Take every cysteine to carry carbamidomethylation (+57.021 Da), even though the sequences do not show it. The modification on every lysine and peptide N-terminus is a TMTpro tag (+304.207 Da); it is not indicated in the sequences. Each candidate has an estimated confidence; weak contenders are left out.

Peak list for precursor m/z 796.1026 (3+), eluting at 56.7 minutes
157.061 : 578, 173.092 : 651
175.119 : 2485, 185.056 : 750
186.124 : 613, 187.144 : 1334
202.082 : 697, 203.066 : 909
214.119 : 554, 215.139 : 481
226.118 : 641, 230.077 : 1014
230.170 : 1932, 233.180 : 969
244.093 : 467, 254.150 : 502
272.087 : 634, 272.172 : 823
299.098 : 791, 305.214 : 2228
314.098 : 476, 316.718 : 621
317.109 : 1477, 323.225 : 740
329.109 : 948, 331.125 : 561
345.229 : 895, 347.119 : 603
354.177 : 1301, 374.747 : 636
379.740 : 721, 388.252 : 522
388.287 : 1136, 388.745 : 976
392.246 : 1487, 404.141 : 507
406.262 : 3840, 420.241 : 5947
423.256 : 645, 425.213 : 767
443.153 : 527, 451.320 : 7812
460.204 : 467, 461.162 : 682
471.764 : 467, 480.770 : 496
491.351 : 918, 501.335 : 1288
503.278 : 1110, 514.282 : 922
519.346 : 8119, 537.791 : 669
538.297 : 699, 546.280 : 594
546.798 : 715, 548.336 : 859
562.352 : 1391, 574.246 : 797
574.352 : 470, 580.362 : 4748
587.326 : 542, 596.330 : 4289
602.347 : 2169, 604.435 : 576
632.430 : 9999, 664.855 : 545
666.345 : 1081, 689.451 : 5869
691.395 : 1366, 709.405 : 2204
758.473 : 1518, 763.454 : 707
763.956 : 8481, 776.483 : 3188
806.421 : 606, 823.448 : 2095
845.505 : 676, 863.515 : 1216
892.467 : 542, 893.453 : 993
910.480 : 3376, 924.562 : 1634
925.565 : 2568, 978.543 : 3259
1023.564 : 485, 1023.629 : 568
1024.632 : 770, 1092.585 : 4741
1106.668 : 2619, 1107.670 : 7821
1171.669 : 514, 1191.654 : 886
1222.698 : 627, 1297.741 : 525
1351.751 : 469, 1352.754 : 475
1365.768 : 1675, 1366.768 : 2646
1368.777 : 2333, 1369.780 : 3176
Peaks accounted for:
ion	m/z
y1	451.320
y2	580.362
y3	709.405
y4	823.448
y5	910.480
y6	1023.564
b1	406.262
b2	519.346
b3	632.430
b4	689.451
b5	776.483
b6	863.515
b7	978.543
b8	1092.585
b9	1191.654
y2-18	562.352
y3-18	691.395
y4-17	806.421
y5-18	892.467
y5-17	893.453
y6-18^2	503.278
b2-18	501.335
b5-18	758.473
b6-18	845.505
a2	491.351
a3	604.435
int AT	173.092
int SD-18	185.056
int NV-28	186.124
int TL-28	187.144
int SN	202.082
int SD	203.066
int NV	214.119
int TL	215.139
int DN	230.077
int NE	244.093
int SDN-18	299.098
int SDN	317.109
int SNE	331.125
int GSSD	347.119
int SSDN	404.141
cleaved tag	305.214
Best hit: TILGSSDNVATLSNEEK 0.99
Modified residues: only the fixed ones; Molecular formula: C89[13C]14H174N22[15N]4O37; Calculated mass: 2385.2884 Da; Bonds covered: 15 of 16; Protein: Family with sequence similarity 169, member A (Fam169a, A0A8I6G2A6); Position in protein: 520-536; Species: Rattus norvegicus; Residues the ladder does not order: A10-T11

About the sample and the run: This sample is of Rattus norvegicus origin. Experimental condition: material: whole brain. The proteins were cleaved with trypsin. Fragment spectra were generated by HCD and measured on Orbitrap Fusion.